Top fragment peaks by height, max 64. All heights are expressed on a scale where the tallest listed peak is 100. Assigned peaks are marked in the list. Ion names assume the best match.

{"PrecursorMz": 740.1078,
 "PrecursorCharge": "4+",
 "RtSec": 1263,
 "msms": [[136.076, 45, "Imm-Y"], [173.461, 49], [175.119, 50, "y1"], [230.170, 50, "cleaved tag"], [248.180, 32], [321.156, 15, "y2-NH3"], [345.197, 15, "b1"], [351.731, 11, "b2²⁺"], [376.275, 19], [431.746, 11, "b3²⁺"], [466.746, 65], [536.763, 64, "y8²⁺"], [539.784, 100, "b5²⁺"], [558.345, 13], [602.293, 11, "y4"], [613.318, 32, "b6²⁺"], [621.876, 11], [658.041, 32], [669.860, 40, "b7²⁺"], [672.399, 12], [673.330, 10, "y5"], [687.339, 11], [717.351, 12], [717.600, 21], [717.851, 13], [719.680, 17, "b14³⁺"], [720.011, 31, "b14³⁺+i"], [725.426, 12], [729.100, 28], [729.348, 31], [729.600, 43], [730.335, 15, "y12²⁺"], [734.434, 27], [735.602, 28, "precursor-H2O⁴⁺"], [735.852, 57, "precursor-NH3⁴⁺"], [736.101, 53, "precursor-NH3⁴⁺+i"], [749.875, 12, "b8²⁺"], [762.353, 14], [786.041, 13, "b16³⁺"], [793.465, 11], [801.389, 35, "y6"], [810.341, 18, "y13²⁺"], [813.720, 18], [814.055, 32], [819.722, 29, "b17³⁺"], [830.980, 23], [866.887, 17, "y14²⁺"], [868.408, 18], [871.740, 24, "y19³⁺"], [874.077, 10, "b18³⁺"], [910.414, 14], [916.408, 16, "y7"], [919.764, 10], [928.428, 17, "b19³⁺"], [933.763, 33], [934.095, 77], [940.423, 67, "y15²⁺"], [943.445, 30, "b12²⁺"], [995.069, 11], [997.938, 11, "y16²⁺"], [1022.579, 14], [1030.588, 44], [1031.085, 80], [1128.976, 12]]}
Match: [+229.1629]-DK[+229.1629]C[+57.0215]TDFLC[+57.0215]SNADRDQATYYR (0.99)
PTMs: a TMT 6/10/11-plex tag on the N-terminus, a TMT 6/10/11-plex tag on K2, carbamidomethylation on C3 and carbamidomethylation on C8 | Monoisotopic mass: 2956.3849 Da | Error: +5.8 ppm | Bond coverage: 16 of 19 | Taxon: Homo sapiens | Measured neutral mass: 2956.402 Da

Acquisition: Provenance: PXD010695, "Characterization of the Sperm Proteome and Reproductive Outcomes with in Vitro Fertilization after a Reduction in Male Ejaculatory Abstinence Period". Taxon: Homo sapiens. Conditions of this sample: material: sperm from semen; clinical group: normal. Digest: trypsin. Mass spectrometer: Orbitrap Fusion. Fragmentation method: HCD.